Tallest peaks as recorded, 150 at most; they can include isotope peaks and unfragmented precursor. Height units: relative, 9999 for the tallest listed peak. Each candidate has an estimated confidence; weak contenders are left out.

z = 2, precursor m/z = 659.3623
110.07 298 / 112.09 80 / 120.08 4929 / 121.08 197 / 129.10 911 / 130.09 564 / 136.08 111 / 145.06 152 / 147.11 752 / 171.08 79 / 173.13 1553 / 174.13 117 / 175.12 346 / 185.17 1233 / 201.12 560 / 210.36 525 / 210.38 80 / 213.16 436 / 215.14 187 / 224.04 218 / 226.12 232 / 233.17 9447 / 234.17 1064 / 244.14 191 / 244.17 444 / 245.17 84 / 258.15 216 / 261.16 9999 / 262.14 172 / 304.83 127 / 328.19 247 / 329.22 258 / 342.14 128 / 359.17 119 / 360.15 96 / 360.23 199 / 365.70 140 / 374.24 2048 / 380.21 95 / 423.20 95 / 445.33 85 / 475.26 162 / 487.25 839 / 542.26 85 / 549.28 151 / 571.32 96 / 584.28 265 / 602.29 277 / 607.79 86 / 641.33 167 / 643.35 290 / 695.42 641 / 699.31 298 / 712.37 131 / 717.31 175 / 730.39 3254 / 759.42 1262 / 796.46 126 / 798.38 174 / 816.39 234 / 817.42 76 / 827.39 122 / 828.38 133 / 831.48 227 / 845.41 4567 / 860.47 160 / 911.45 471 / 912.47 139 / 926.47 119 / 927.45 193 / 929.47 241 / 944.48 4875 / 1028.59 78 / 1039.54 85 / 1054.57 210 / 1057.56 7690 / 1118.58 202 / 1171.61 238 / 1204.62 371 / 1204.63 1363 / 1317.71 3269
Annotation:
- 112.09: immonium R-NH3
- 120.08: immonium F
- 121.08: immonium F 13C
- 129.10: y1-H2O
- 130.09: y1-NH3
- 147.11: y1
- 185.17: LV-CO internal
- 213.16: LV internal
- 226.12: PQ internal
- 233.17: a2
- 234.17: a2 13C
- 261.16: b2
- 262.14: y2
- 328.19: LVD internal
- 359.17: DSR internal
- 360.23: FLV internal
- 365.70: y6^2+
- 374.24: b3
- 487.25: y4
- 643.35: y5
- 712.37: y6-H2O
- 730.39: y6
- 827.39: y7-H2O
- 831.48: b7
- 845.41: y7
- 926.47: y8-H2O
- 927.45: y8-NH3
- 944.48: y8
- 1057.56: y9
- 1171.61: b10
- 1204.63: y10
- 1317.71: precursor
Top hit: LFLVDSRPQDK
Probability: 0.99
Chemical formula: C59H96N16O18; Calculated monoisotopic mass: 1316.7089 Da; Precursor error: +0.9 ppm; Bond coverage: 9 of 10; Taxon: Bacillus subtilis; Observed mass: 1316.710 Da; Stretches of unproven order: P8-Q9

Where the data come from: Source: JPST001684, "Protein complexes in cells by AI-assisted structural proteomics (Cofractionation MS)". Organism of origin: Bacillus subtilis subsp. subtilis str. 168. Sample details: strain: 168. The peptides result from digestion with trypsin. Which instrument? Q Exactive.